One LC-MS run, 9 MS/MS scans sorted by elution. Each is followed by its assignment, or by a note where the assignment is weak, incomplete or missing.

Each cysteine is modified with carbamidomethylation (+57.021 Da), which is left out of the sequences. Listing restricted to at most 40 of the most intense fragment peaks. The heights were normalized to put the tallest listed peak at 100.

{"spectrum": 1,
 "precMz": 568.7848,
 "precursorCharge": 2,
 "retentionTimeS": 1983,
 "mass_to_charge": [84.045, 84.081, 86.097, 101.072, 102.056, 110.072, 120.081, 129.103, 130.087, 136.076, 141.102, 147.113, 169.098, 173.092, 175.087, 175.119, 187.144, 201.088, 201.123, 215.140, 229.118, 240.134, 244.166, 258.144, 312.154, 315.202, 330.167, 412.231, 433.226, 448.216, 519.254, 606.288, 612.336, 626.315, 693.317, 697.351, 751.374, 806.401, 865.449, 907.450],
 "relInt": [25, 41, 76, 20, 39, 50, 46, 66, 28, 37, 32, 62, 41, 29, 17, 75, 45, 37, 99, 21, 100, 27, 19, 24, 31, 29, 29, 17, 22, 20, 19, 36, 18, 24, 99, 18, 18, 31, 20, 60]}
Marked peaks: y1 +R at 175.119; y4 +SAD at 448.216; y5 +A at 519.254; y6 +S at 606.288; y7 +S at 693.317; y8 +L at 806.401; y9 +T at 907.450; b2 +VE at 229.118; b3 +T at 330.167; b3-H2O at 312.154; a2 at 201.123; int TL-CO at 187.144; int TL at 215.140; imm(E-H2O) at 84.045; imm(L/I) at 86.097; imm(E) at 102.056
Best match: VETLSSASADR picked at isotope +1
Estimated probability: 99%
Theoretical neutral mass: 1134.5517 Da; Backbone bonds with an ion: 7 of 10; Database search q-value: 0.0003; Taxon: Caenorhabditis elegans; Neutral mass: 1135.555 Da (M+1 peak)

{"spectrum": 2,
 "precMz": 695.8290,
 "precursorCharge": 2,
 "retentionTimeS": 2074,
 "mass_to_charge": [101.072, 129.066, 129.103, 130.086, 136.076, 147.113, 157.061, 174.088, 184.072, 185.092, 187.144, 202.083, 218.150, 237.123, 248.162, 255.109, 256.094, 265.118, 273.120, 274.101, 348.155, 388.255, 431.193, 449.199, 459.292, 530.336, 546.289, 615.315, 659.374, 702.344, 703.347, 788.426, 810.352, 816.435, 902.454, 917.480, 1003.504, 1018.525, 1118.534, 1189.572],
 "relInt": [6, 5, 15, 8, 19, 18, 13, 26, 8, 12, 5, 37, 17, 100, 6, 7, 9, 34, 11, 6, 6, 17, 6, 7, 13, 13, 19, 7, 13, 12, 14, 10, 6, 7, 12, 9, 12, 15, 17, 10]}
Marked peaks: y1 +K at 147.113; y2 +A at 218.150; y4 +GL at 388.255; y5 +A at 459.292; y6 +A at 530.336; y7 +E at 659.374; y8 +E at 788.426; y9 +N at 902.454; y10 +T at 1003.504; y11 +D at 1118.534; y12 +A at 1189.572; b2 +NS at 202.083; b3 +A at 273.120; y1-H2O at 129.103; y1-NH3 at 130.086; b2-H2O at 184.072; b3-H2O at 255.109; b3-NH3 at 256.094; a2 at 174.088; int AG-CO at 101.072; int AG at 129.066; int SAD at 274.101
Best match: NSADTNEEAAGLAK
Estimated probability: 99%
Theoretical neutral mass: 1389.6372 Da; Backbone bonds with an ion: 11 of 13; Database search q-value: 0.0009; Taxon: Caenorhabditis elegans; Neutral mass: 1389.643 Da

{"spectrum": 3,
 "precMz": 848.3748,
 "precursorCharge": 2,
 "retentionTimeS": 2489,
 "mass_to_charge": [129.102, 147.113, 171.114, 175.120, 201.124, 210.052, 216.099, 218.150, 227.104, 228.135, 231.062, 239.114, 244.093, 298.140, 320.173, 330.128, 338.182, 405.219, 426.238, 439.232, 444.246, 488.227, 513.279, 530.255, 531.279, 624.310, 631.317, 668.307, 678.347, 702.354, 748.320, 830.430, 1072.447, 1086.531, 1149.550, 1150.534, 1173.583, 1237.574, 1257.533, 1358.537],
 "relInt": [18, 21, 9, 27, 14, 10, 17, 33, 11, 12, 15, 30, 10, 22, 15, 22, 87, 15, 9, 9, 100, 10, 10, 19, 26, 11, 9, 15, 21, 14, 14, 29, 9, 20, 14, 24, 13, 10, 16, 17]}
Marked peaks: y1 +R at 175.120; y5 at 668.307; y8 +AW[+31.9898]D at 1072.447; y10 +GQ at 1257.533; y12++ +HT at 748.320; b2 +VT at 201.124; b3 +H at 338.182; b4 +T at 439.232; b6 +GQ at 624.310; b12 at 1358.537; b3-H2O at 320.173
Best match: VTHTGQAW[+31.9898]DQSDYR
Estimated probability: 85%
Theoretical neutral mass: 1694.7285 Da; Backbone bonds with an ion: 7 of 13; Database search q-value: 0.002; Taxon: Caenorhabditis elegans; Neutral mass: 1694.735 Da

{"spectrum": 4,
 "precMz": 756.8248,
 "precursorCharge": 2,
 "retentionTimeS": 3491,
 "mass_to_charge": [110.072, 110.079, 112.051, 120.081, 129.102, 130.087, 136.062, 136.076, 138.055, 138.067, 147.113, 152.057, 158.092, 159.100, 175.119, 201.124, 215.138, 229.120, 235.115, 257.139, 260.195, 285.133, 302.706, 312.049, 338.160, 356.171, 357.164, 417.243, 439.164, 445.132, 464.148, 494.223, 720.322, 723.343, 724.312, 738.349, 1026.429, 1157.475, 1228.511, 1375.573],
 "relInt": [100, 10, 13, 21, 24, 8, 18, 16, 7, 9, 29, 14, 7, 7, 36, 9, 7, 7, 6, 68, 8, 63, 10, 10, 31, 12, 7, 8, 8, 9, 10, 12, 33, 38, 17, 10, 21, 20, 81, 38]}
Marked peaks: y1 +R at 175.119; y5 at 724.312; y8 +STN at 1026.429; y9 +M at 1157.475; y10 +A at 1228.511; y11 +F at 1375.573; b2 +HF at 285.133; b3 +A at 356.171; y1-NH3 at 158.092; b3-H2O at 338.160; a2 at 257.139; imm(H) at 110.072; imm(F) at 120.081; imm(Y) at 136.076
Best match: HFAMSTNPCYQ[+0.9840]R
Estimated probability: 95%
Theoretical neutral mass: 1511.6286 Da; Backbone bonds with an ion: 6 of 11; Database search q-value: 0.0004; Taxon: Caenorhabditis elegans; Neutral mass: 1511.635 Da

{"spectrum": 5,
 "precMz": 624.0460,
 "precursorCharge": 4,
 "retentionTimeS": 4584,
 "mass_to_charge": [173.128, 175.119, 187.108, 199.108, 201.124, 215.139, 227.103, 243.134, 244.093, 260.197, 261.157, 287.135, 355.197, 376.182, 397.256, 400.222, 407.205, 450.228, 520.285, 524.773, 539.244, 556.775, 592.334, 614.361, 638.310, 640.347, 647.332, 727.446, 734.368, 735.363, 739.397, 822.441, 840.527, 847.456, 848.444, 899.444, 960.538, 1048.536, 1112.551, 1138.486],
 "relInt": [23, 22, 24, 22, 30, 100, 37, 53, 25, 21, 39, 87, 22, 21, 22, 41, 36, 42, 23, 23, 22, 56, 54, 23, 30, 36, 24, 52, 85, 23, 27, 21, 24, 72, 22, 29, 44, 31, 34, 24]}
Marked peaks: y2 +IK at 260.197; y3 +H at 397.256; y5 +NE at 640.347; y9 at 1112.551; y9++ at 556.775; b2 +IE at 243.134; y9-CH4SO at 1048.536; y9-CH4SO++ at 524.773; a2 at 215.139
Best match: IEGASHWVQQDEPEM[+15.9949]VNEHIK picked at isotope +1
Estimated probability: 75%
Other possibilities: IEGASHWVQQDEP[+15.9949]EMVNEHIK picked at isotope +1, probability 10%
Positional isomers that this scan does not fully resolve.
Taxon: Caenorhabditis elegans; Neutral mass: 2492.155 Da (M+1 peak)

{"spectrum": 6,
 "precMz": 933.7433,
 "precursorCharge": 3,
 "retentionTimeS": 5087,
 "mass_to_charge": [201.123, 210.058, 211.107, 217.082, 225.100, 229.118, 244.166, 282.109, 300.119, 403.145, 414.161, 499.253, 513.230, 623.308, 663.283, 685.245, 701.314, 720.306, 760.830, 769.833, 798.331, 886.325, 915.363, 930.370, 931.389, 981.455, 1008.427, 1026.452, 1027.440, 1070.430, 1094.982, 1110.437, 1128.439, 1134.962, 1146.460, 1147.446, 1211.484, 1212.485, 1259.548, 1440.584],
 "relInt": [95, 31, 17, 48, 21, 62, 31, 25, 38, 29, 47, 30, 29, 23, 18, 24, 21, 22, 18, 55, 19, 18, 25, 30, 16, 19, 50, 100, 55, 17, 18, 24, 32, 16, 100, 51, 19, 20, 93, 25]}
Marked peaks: y4 at 499.253; y6 +DS at 701.314; y8 +ND at 930.370; y10 +SE at 1146.460; y11 +I at 1259.548; b2 +EV at 229.118; b6 at 623.308; b10 at 1026.452; b13++ +PSD at 663.283; b14++ +N at 720.306; b15++ +V at 769.833; y7-H2O at 798.331; y10-H2O at 1128.439; b2-H2O at 211.107; b10-H2O at 1008.427; b15-H2O++ at 760.830; a2 at 201.123; int SE at 217.082; int HS at 225.100; int PSD-H2O at 282.109; int PSD at 300.119; int SDNP at 414.161; int PSDNV at 513.230
Best match: EVISGHSSDNPSDNVISENDDSHTEL picked at isotope +2
Estimated probability: 90%
Theoretical neutral mass: 2796.1958 Da; Backbone bonds with an ion: 10 of 25; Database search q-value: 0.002; Taxon: Caenorhabditis elegans; Neutral mass: 2798.208 Da (M+2 peak)

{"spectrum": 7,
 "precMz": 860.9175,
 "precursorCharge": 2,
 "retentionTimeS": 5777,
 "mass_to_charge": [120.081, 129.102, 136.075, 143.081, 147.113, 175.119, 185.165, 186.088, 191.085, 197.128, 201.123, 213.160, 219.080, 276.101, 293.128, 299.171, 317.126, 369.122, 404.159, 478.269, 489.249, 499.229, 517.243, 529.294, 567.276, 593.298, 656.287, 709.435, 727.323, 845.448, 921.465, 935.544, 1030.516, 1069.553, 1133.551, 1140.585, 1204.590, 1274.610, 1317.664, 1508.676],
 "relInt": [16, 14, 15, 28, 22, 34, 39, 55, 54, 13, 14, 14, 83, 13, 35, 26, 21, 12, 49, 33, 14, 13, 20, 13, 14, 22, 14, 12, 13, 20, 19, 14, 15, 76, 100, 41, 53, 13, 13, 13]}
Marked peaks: y1 +K at 147.113; y4 +AM[+15.9949]I at 478.269; y5 +D at 593.298; y8 +SQI at 921.465; y10 +PD at 1133.551; y10++ at 567.276; y11 +A at 1204.590; y12 +I at 1317.664; b2 +SM at 219.080; b3 +G at 276.101; b4 +Q at 404.159; b5 +I at 517.243; y1-H2O at 129.102; y5-CH4SO at 529.294; y10-CH4SO at 1069.553; y11-CH4SO at 1140.585; b5-H2O at 499.229; a2 at 191.085; a5 at 489.249; int GQ at 186.088; int GQI at 299.171; int MGQ at 317.126; int PDSQID at 656.287
Best match: SMGQIAPDSQIDAM[+15.9949]IK
Estimated probability: 99%
Theoretical neutral mass: 1719.8172 Da; Backbone bonds with an ion: 9 of 15; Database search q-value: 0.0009; Neutral mass: 1719.820 Da

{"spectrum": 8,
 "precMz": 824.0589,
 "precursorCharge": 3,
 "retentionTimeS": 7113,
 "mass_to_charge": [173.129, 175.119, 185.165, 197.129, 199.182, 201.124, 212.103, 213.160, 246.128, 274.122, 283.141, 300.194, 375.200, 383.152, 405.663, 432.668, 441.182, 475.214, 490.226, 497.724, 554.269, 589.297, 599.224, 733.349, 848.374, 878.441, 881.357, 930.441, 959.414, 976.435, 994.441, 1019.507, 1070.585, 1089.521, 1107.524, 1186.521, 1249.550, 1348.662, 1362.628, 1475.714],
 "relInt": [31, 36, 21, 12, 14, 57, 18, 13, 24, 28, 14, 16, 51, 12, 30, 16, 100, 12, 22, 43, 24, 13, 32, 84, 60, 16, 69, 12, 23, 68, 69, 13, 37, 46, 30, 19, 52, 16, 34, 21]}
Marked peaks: y1 +R at 175.119; y3 +AE at 375.200; y4 +D at 490.226; y5 +V at 589.297; y7 +GS at 733.349; y8 +D at 848.374; y9 +Q at 976.435; y10 +I at 1089.521; y11 +C at 1249.550; y12 +L at 1362.628; y13 +I at 1475.714; b5 at 599.224; b7++ +PN at 405.663; b8 +A at 881.357; b8++ at 441.182; b9 +I at 994.441; b9++ at 497.724; b10 +I at 1107.524; b10++ at 554.269; y9-NH3 at 959.414; y16-H2O++ at 878.441; b8-NH3++ at 432.668; b9-CH4SO at 930.441; int NP at 212.103; int LC-CO at 246.128; int LC at 274.122; int PNA at 283.141
Best match: AHM[+15.9949]ENPNAIILCIQDGSVDAER picked at isotope +1
Estimated probability: 95%
Theoretical neutral mass: 2468.1424 Da; Backbone bonds with an ion: 14 of 21; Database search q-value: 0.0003; Taxon: Caenorhabditis elegans; Neutral mass: 2469.155 Da (M+1 peak)

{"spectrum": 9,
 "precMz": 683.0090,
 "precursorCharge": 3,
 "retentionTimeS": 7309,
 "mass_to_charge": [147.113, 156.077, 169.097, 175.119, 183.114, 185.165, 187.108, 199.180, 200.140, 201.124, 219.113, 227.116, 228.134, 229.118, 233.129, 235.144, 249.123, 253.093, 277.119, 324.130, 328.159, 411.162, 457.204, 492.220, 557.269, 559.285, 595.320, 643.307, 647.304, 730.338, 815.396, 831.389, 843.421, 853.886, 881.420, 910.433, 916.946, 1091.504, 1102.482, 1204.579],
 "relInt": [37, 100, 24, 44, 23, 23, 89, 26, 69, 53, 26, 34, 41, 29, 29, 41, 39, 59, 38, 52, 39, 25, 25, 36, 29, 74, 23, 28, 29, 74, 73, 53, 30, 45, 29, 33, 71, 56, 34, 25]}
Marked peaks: y1 +H at 156.077; y2 +A at 227.116; y3 +T at 328.159; y4 +E at 457.204; y6 +SV at 643.307; y7 +S at 730.338; y8 +L at 843.421; b5 at 647.304; b7 +P[+15.9949]A at 831.389; b9 +PY at 1091.504; b10 +L at 1204.579; b3-H2O++ at 169.097; b8-H2O at 910.433
Best match: KPEEYP[+15.9949]APYLLSSVETAH
Estimated probability: 40%
Other possibilities: KPEEYPAP[+15.9949]YLLSSVETAH, probability 35%
Positional isomers that this scan does not fully resolve.
Neutral mass: 2046.005 Da

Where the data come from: Organisms in this study: Caenorhabditis elegans and Homo sapiens. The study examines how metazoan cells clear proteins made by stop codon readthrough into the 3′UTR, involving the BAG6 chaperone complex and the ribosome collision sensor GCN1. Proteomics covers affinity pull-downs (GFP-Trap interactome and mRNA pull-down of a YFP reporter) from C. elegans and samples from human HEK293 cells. Protein cleavage by trypsin. Mass spectrometer Q Exactive HF, fragmentation HCD.